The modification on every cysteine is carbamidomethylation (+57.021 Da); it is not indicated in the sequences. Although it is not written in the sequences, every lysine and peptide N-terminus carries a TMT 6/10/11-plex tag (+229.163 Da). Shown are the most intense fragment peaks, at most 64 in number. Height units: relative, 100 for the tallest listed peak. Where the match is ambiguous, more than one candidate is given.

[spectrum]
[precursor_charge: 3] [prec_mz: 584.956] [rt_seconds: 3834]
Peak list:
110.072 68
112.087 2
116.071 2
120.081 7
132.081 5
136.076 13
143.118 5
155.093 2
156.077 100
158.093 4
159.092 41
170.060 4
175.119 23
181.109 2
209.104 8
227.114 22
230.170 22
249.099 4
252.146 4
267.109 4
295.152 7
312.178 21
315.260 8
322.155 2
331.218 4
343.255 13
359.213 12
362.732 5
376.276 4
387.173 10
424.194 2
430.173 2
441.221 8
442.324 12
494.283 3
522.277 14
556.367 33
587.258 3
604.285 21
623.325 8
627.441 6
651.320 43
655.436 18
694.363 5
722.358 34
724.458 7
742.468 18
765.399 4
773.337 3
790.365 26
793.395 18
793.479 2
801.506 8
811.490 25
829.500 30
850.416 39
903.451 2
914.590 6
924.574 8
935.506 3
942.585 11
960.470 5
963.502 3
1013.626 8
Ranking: {"EYEAAGIWYEHR": "99%"}
PTMs: only the fixed ones; Formula: C78[13C]4H114N19[15N]O23; Calculated mass: 1751.8470 Da; Share of listed intensity explained: 56%; Backbone bonds with an ion: 11 of 11; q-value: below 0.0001; Precursor neutral mass: 1751.846 Da
Annotated peaks: 110.072 imm H | 112.087 imm R-NH3 | 136.076 imm Y | 158.093 y1-NH3 | 159.092 imm W | 175.119 y1 | 230.170 cleaved tag | 249.099 EH-H2O internal | 267.109 EH internal | 295.152 y2-NH3 | 312.178 y2 | 331.218 a1 | 359.213 b1 | 387.173 y5-NH3^2 | 424.194 y3-NH3 | 430.173 YEH internal | 441.221 y3 | 494.283 a2 | 522.277 b2 | 587.258 y4-NH3 | 604.285 y4 | 623.325 a3 | 651.320 b3 | 694.363 a4 | 722.358 b4 | 765.399 a5 | 773.337 y5-NH3 | 790.365 y5 | 793.395 b5 | 850.416 b6 | 903.451 y6 | 935.506 a7 | 960.470 y7 | 963.502 b7

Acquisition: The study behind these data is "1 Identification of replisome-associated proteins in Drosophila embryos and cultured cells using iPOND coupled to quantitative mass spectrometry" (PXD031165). Species sampled: Drosophila melanogaster. Experimental condition: extract: iPOND streptavidin pull-down of EdU-labelled nascent chromatin; multiplexed conditions: EdU pulse and thymidine chase replicates. Cleaved with trypsin. The technique used to fragment the peptides was HCD.